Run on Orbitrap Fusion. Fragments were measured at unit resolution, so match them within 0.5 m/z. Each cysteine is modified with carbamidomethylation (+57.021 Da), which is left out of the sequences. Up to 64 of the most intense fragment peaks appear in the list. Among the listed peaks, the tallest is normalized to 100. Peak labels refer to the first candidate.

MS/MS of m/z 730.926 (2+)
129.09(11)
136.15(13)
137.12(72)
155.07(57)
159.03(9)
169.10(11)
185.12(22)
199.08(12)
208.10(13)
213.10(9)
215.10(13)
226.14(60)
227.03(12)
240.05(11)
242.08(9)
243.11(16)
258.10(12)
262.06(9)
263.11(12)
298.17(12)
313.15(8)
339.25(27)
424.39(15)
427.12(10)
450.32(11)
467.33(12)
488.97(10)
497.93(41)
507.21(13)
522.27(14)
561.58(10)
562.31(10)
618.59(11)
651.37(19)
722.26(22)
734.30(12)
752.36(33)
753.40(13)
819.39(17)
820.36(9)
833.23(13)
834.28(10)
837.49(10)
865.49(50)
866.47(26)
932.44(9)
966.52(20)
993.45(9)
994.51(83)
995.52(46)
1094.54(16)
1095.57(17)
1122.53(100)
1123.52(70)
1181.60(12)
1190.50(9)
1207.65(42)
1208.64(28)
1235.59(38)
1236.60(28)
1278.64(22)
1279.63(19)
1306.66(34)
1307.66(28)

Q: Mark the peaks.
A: y1 155.07, y2 226.14, y3 339.25, y4 467.33, y10 1181.60, b4 522.27, b5 651.37, b6 752.36, b7 865.49, b8 994.51, b8^2+ 497.93, b9 1122.53, b10 1235.59, b11 1306.66, y1-18 137.12, y2-18 208.10, y4-17 450.32, b2-18 262.06, b2-17 263.11, b6-18 734.30, a7 837.49, a8 966.52, a9 1094.54, a11 1278.64, b6 M+1 753.40, b7 M+1 866.47, b8 M+1 995.52, b9 M+1 1123.52, b10 M+1 1236.60, b11 M+1 1307.66

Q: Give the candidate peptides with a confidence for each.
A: IR[+10.0083]LEETLEQLAK[+8.0142]
Match probability: 99%

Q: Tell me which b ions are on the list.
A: b4, b5, b6, b7, b8, b9, b10 and b11.

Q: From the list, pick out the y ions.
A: y1, y2, y3, y4 and y10.

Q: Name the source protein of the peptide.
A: Oxysterol-binding protein 1 (OSBP, P22059), residues 302 to 313.

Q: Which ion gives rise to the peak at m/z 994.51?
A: The peak at m/z 994.51 comes from b8, that is, the first 8 residues (IRLEETLE), charge 1+.